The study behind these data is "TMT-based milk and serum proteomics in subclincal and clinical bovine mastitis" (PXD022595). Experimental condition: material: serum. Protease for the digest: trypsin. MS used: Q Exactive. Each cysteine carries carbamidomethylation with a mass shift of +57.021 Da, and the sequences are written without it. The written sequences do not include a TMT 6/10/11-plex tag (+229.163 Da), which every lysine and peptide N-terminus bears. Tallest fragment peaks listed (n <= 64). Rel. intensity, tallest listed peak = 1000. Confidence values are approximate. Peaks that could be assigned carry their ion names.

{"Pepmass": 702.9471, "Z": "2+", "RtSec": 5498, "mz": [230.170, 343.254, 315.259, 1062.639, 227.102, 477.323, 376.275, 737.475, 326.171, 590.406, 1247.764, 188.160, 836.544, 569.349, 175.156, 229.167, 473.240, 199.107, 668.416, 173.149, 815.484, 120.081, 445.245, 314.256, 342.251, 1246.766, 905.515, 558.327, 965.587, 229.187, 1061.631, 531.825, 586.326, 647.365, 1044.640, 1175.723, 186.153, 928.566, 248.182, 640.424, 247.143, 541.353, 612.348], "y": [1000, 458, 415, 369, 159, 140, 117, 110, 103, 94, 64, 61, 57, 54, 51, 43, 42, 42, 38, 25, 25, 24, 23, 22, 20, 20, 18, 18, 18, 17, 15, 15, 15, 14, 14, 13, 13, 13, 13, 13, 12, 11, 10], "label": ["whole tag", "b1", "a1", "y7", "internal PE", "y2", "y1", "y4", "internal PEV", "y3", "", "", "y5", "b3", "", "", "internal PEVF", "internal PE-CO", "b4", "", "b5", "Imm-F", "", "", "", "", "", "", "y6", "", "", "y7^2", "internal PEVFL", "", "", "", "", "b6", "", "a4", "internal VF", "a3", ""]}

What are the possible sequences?
IPEVFLTK
Probability: 99%

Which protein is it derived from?
Vitamin D-binding protein (GC, Q3MHN5), residues 355 to 362; the same sequence is also encoded elsewhere (other genes: 1).

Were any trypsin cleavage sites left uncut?
Zero missed sites.

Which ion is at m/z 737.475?
Ion: y4. m/z: 737.475. Corresponds to the last 4 residues (FLTK), charge 1+.